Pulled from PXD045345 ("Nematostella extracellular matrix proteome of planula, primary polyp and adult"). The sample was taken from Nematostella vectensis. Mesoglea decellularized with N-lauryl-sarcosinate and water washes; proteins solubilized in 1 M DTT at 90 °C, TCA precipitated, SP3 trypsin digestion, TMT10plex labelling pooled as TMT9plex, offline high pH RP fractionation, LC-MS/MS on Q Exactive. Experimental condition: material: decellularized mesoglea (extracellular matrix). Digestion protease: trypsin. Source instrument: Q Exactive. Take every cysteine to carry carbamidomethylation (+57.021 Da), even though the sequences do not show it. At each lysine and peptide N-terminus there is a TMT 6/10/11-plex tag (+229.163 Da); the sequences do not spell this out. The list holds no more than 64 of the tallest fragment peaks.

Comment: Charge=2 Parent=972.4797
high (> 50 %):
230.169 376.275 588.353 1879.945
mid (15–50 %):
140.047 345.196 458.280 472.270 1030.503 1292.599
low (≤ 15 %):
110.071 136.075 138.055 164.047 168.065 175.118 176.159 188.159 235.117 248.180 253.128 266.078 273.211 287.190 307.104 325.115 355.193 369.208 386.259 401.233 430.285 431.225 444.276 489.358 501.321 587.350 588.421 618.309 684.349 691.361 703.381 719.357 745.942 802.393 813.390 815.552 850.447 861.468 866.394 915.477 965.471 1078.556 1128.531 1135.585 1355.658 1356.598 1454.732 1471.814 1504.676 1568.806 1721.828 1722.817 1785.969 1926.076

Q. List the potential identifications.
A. DLCTM[+15.9949]IDFDPDK
Match confidence: 0.99

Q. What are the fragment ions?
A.
230.169 cleaved tag
345.196 b1
376.275 y1
430.285 a2
458.280 b2
588.353 y3
618.309 b3
691.361 a4
703.381 y4
719.357 b4
802.393 b5-CH4SO
850.447 y5
866.394 b5
915.477 b6-CH4SO
965.471 y6
1030.503 b7-CH4SO
1078.556 y7
1292.599 b9-CH4SO
1356.598 b9
1504.676 b11-CH4SO

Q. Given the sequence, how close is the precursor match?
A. Calculation gives m/z 972.4784, hence an error of +1.4 ppm.